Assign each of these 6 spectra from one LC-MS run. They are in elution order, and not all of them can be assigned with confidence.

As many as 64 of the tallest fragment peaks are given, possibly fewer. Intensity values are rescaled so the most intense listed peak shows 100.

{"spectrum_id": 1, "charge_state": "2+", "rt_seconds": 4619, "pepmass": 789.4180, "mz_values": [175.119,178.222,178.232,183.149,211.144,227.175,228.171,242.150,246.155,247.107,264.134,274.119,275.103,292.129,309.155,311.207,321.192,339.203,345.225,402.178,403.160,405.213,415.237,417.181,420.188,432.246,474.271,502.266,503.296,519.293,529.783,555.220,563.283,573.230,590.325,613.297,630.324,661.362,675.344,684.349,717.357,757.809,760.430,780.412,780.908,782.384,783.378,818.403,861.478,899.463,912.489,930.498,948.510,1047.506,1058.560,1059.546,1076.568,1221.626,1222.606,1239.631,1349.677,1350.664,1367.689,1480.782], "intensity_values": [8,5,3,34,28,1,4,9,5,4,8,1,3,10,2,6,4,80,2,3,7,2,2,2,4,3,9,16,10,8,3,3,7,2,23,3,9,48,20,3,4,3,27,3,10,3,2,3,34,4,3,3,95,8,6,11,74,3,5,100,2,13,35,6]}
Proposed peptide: PLQYQSTVASGTVAR (prob. 99%)
Modifications: none | Protein: Nucleolar GTP-binding protein 2 (Gnl2, Q99LH1) | Residues the ladder does not order: G11-T12
Peak assignments: y1 at 175.119, a2 at 183.149, b2 at 211.144, internal LQ at 242.150, y2 at 246.155, internal QY-CO at 264.134, internal QY at 292.129, a3 at 311.207, b3-H2O at 321.192, b3 at 339.203, y3 at 345.225, internal LQY at 405.213, internal QYQ at 420.188, a4 at 474.271, b4 at 502.266, y5 at 503.296, y11-H2O++ at 529.783, y6 at 590.325, b5-NH3 at 613.297, b5 at 630.324, y7 at 661.362, y13-H2O++ at 675.344, y13++ at 684.349, b6 at 717.357, y8 at 760.430, precursor-H2O++ at 780.412, precursor-NH3++ at 780.908, b7 at 818.403, y9 at 861.478, b8-H2O at 899.463, y10-H2O at 930.498, y10 at 948.510, y11-H2O at 1058.560, y11-NH3 at 1059.546, y11 at 1076.568, y12-H2O at 1221.626, y12-NH3 at 1222.606, y12 at 1239.631, y13-H2O at 1349.677, y13-NH3 at 1350.664, y13 at 1367.689, y14 at 1480.782

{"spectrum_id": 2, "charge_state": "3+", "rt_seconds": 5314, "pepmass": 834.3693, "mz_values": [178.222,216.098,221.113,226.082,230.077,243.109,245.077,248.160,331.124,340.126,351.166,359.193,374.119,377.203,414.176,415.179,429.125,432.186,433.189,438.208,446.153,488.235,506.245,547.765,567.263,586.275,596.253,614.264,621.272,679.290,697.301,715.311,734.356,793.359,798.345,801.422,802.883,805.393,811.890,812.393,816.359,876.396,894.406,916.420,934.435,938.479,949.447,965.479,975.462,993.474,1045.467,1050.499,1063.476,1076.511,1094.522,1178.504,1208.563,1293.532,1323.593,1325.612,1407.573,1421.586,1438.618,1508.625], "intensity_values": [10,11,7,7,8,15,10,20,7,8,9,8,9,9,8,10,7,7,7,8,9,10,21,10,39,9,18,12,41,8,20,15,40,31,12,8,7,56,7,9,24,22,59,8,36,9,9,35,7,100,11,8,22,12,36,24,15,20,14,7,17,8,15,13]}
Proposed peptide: ANGN(-nh3)ARPETVTNDDEEALDEETK (prob. 60%); or AN(-nh3)GNARPETVTNDDEEALDEETK (prob. 10%)
Peak assignments (first sequence): internal TN at 216.098, b3-NH3 at 226.082, internal ND at 230.077, b3 at 243.109, internal DE at 245.077, y2 at 248.160, internal TND at 331.124, b4 at 340.126, y3-H2O at 359.193, internal DEE at 374.119, y3 at 377.203, internal TNDD at 446.153, y4-H2O at 488.235, y4 at 506.245, b11++ at 547.765, b6 at 567.263, y5 at 621.272, y6 at 734.356, b8 at 793.359, y7 at 805.393, b9-H2O at 876.396, b9 at 894.406, y8-H2O at 916.420, y8 at 934.435, a10 at 965.479, b10-H2O at 975.462, b10 at 993.474, y9-H2O at 1045.467, y9 at 1063.476, b11-H2O at 1076.511, b11 at 1094.522, y10 at 1178.504, b12 at 1208.563, y11 at 1293.532, b13 at 1323.593, y12 at 1407.573, b14-NH3 at 1421.586, b14 at 1438.618, y13 at 1508.625

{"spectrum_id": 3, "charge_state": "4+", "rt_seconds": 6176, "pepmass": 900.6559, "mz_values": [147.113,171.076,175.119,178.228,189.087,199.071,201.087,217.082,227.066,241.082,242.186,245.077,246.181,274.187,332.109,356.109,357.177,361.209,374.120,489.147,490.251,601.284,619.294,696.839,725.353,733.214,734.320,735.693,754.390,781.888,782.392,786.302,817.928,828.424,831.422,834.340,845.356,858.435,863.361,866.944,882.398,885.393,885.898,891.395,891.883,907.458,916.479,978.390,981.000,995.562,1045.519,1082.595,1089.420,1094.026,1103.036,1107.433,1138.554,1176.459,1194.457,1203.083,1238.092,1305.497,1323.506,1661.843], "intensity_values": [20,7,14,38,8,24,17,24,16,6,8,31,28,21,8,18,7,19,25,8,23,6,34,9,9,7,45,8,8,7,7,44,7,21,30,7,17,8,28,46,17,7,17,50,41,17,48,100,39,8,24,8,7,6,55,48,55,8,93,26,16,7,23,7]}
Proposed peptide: LKC(mmts)GSGPVHISGQHLVAVEEDAESEDEDEEDVK via the M+3 peak (prob. 85%)
Modifications: methylthio (MMTS) blocking on C3 | Protein: Nucleophosmin (Npm1, Q61937) | Residues the ladder does not order: L1-K2, C3-H9, I10-A22
Peak assignments: y1 at 147.113, b2 at 242.186, y2 at 246.181, internal SED at 332.109, internal EED-H2O at 356.109, y3 at 361.209, internal EED at 374.120, internal EDED at 489.147, y4 at 490.251, y5-H2O at 601.284, y5 at 619.294, y6 at 734.320, y7-H2O at 845.356, y7 at 863.361, y24+++ at 891.395, y8 at 978.390, y9-H2O at 1089.420, y9 at 1107.433, y10-H2O at 1176.459, y10 at 1194.457, y11-H2O at 1305.497, y11 at 1323.506

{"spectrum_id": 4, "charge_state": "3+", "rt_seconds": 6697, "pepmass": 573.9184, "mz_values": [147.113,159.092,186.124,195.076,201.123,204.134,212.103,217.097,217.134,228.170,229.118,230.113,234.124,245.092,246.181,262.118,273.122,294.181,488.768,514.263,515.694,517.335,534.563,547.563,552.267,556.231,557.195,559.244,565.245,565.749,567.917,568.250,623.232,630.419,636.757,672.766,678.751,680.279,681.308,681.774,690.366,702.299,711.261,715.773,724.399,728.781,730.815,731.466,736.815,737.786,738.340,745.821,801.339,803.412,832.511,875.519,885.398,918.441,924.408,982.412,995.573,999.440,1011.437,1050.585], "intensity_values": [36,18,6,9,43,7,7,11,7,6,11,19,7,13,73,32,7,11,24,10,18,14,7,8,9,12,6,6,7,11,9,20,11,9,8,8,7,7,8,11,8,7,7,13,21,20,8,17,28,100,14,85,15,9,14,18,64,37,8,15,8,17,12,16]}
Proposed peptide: TQGSSMSVVDLESDVK + a calcium ion in place of two protons (+37.947 Da) (site open) (prob. 30%)
Peak assignments: y1 at 147.113, b2-H2O at 212.103, y2-H2O at 228.170, b2 at 230.113, y2 at 246.181, precursor-H2O+++ at 567.917, y6 at 690.366, y14-H2O++ at 736.815, y14++ at 745.821, y15-NH3++ at 801.339

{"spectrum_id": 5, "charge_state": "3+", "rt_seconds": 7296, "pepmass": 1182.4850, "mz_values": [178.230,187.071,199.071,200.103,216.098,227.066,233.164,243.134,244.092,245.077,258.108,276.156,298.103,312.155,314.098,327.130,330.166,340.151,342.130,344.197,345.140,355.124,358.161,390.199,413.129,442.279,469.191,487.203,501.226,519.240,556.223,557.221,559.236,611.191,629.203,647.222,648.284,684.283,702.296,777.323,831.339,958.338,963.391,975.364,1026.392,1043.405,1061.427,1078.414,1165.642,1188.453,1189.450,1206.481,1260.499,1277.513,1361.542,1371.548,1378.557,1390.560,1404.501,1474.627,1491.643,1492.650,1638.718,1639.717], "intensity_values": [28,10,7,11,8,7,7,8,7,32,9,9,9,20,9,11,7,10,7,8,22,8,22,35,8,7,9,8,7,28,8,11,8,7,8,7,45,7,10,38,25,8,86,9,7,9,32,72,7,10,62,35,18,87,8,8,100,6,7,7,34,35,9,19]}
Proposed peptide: EDIESQETEAQEGEDDTFLTAQDGEEEENEK via the M+1 peak (prob. 99%)
Modifications: none | Protein: SAFB-like transcription modulator (Sltm, Q8CH25) | Residues the ladder does not order: E1-D2, S5-Q6, T8-E9, A10-T17, G24-E25, E30-K31
Peak assignments: internal EG at 187.071, internal AQ at 200.103, internal SQ at 216.098, b2-H2O at 227.066, internal IE at 243.134, internal QD at 244.092, b2 at 245.077, internal QE at 258.108, y2 at 276.156, internal ESQ-H2O at 327.130, a3 at 330.166, b3-H2O at 340.151, internal ESQ at 345.140, b3 at 358.161, y3 at 390.199, b4-H2O at 469.191, b4 at 487.203, y4-H2O at 501.226, y4 at 519.240, b5-H2O at 556.223, b5-H2O 13C at 557.221, y5 at 648.284, b6-H2O at 684.283, b6 at 702.296, y6 at 777.323, b7 at 831.339, y8 at 963.391, b9 at 1061.427, y9 at 1078.414, y10-H2O at 1188.453, y10-NH3 at 1189.450, y10 at 1206.481, y11 at 1277.513, y12-NH3 at 1361.542, b12-H2O at 1371.548, y12 at 1378.557, y13-NH3 at 1474.627, y13 at 1491.643, y13 13C at 1492.650, y14 at 1638.718, y14 13C at 1639.717

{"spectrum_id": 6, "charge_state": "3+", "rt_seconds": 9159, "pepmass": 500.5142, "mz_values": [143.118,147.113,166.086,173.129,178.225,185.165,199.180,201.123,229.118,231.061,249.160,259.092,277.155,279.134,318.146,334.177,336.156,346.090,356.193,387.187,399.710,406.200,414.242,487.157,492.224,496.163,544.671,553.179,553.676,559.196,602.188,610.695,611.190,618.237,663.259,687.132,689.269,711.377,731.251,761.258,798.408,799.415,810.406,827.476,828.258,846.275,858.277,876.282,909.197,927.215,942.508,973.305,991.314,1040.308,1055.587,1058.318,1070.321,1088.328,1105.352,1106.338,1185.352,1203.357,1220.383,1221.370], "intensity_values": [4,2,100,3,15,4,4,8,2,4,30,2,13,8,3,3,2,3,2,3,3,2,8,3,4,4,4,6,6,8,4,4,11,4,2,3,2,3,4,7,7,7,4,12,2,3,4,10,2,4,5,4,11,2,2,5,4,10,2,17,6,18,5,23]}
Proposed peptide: YLEESDDDDDLF with an aluminium ion in place of three protons (+23.958 Da) (unlocalised) (prob. 90%)
Protein: DNA topoisomerase 2-alpha (Top2a, Q01320)
Peak assignments: y1 at 166.086, internal DL-CO at 201.123, internal DL at 229.118, internal DD at 231.061, a2 at 249.160, b2 at 277.155, internal DDD at 346.090, b3 at 406.200, b4 at 559.196, b6 at 761.258, b7-H2O at 858.277, b7 at 876.282, b8-H2O at 973.305, b8 at 991.314, b9-H2O at 1088.328, b9 at 1106.338, b10-H2O at 1203.357, b10 at 1221.370

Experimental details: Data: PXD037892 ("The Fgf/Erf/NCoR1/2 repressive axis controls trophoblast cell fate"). organism=Mus musculus. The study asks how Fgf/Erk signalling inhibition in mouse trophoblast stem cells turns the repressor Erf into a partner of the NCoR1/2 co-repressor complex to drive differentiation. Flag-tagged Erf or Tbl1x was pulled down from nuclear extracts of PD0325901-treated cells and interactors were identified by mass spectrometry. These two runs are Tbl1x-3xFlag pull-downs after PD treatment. Conditions of this sample: strain: TSGFP trophoblast stem cell line; material: trophoblast stem cells; genotype: Tbl1x-3xFlag overexpression; treatment: PD0325901; dose: 3 µM; extract: anti-FLAG co-immunoprecipitation of nuclear extract, on-bead digest; method: Orbitrap Fusion Lumos. Digestion was done with trypsin. The technique used to fragment the peptides was HCD.